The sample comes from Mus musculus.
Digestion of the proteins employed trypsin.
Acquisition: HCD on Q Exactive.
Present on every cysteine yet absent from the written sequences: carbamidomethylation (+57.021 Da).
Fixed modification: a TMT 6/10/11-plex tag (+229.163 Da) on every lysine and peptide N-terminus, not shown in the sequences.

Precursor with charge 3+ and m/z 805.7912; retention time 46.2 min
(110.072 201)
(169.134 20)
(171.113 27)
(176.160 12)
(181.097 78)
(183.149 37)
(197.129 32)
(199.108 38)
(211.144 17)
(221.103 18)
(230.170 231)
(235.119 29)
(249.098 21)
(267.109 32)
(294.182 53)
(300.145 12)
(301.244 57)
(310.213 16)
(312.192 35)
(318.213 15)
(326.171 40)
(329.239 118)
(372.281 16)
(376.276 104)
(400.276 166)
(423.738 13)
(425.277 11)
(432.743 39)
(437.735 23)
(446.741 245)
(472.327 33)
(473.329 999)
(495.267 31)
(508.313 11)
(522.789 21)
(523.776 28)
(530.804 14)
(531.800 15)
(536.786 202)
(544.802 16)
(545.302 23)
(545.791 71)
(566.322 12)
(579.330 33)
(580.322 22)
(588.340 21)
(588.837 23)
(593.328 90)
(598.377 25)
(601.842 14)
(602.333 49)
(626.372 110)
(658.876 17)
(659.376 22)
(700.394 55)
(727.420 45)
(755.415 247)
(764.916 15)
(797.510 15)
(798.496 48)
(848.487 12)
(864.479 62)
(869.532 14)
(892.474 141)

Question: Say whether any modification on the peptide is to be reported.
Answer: Yes, specifically deamidation on N16.

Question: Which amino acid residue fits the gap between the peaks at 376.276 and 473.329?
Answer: With a residue mass of 97.053, proline (P) matches the gap of 97.053.

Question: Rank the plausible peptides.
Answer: VAPEEHPTLLTEAPLN[Deamidated]PK, probability 95%

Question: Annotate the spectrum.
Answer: 473.329 (y2), 755.415 (b5), 446.741 (b6++), 230.170 (intact tag), 536.786 (b8-H2O++), 110.072 (imm H), 400.276 (b2), 892.474 (b6), 329.239 (b1), 626.372 (b4), 376.276 (y1), 593.328 (b9-H2O++), 181.097 (PT-H2O internal), 545.791 (b8++), 864.479 (a6), 301.244 (a1), 700.394 (b11-H2O++), 294.182 (PTL-H2O internal), 602.333 (b9++), 798.496 (y5), 727.420 (a5), 326.171 (PLN[Deamidated] internal), 199.108 (PT internal), 183.149 (PL-CO internal), 312.192 (PTL internal), 267.109 (EH internal), 495.267 (b7++), 235.119 (HP internal), 171.113 (PT-CO internal), 598.377 (a4), 437.735 (b6-H2O++), 659.376 (b10++ iso1), 249.098 (EH-H2O internal), 211.144 (PL internal), 658.876 (b10++), 372.281 (a2), 764.916 (b12-H2O++), 869.532 (y6), 425.277 (PTLL internal)

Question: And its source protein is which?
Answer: Actin, alpha skeletal muscle (Acta1, P68134), residues 98 to 115 (not unique: other genes encoding it, 4).

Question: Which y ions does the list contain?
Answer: y1, y2, y5 and y6.

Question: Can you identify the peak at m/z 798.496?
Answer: The signal at m/z 798.496 corresponds to y5, namely the last 5 residues (PLNPK), charge 1+.